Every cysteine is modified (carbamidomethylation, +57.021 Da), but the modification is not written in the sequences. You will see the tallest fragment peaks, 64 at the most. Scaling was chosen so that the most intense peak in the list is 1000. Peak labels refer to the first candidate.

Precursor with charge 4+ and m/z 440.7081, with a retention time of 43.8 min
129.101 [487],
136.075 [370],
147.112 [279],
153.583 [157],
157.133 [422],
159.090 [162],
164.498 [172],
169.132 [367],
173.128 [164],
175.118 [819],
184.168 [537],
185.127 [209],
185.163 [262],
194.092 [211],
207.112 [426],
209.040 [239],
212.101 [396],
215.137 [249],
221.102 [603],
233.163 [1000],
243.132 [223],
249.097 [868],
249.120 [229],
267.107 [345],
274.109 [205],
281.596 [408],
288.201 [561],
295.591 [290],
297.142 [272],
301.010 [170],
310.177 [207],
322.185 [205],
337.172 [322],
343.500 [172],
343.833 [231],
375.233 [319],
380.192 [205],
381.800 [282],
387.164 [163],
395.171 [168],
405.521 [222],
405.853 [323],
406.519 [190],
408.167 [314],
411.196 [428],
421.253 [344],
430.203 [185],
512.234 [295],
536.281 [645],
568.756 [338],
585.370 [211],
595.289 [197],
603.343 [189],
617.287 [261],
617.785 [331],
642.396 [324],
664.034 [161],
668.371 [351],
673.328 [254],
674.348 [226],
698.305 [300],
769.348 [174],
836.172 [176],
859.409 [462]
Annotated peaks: 175.118 is y(1) +R | 322.185 is y(2) +F | 421.253 is y(3) +V | 536.281 is y(4) +D | 673.328 is y(5) +H | 337.172 is y(5)++ | 859.409 is y(7) +GE | 430.203 is y(7)++ | 568.756 is y(9)++ +NY | 617.287 is y(10)++ +P | 233.163 is a(2) | 380.192 is IEH internal | 136.075 is imm(Y) | 617.785 is y(10)++ isotope
Putative peptide: FIEHPNYGEHDVFR (almost certain, 99%)
PTMs: none
Calculated mass: 1758.8114 Da
Mass error: -4.6 ppm
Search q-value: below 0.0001
Species: Nitrospira moscoviensis
Measured neutral mass: 1758.803 Da
Order taken from the database: F1-H4, N6-Y7, G8-E9

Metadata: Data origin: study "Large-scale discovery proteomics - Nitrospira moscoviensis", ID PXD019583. The biological material was derived from Nitrospira moscoviensis. Protein cleavage by trypsin. The peptides were measured on Q Exactive.